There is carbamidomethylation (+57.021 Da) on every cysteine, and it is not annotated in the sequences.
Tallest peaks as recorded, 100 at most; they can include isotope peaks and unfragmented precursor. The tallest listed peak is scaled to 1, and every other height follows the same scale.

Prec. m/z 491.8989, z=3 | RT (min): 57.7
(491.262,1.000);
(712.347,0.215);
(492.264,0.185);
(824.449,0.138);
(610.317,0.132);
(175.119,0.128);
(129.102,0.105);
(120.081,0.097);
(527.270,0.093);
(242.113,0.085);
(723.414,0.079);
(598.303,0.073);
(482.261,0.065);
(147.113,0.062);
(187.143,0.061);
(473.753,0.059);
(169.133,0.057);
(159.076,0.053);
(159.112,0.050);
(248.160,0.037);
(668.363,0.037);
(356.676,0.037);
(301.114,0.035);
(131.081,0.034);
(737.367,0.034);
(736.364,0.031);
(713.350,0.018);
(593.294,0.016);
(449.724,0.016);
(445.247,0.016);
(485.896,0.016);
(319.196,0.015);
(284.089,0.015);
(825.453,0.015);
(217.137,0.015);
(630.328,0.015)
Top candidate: QGDQFSVNANTHR - 99%
Modified residues: none
Monoisotopic mass: 1472.6757 Da
Precursor mass error: -0.5 ppm
Share of listed intensity explained: 24%
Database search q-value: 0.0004
Species: Pseudomonas putida
Measured neutral mass: 1472.675 Da
Fragment assignments:
y6 712.347
y1 175.119
Imm-F 120.081
y4 527.270
y5 598.303
y6²⁺ 356.676
b3 301.114
y6 13C 713.350
y8²⁺ 449.724
parent-H2O³⁺ 485.896
b3-NH3 284.089

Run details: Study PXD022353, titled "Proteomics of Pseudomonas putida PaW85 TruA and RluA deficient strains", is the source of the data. The sample comes from Pseudomonas putida KT2440. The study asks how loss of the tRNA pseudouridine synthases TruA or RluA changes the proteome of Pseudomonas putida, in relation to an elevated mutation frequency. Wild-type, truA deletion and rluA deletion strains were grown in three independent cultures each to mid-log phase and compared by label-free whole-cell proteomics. Sample conditions: strain: PaW85 (KT2440 isogenic); material: whole cells; genotype: truA deletion; medium: M9 glucose + casamino acids; time: mid-log phase. Digestion of the proteins employed trypsin. The measurements were made on LTQ Orbitrap XL.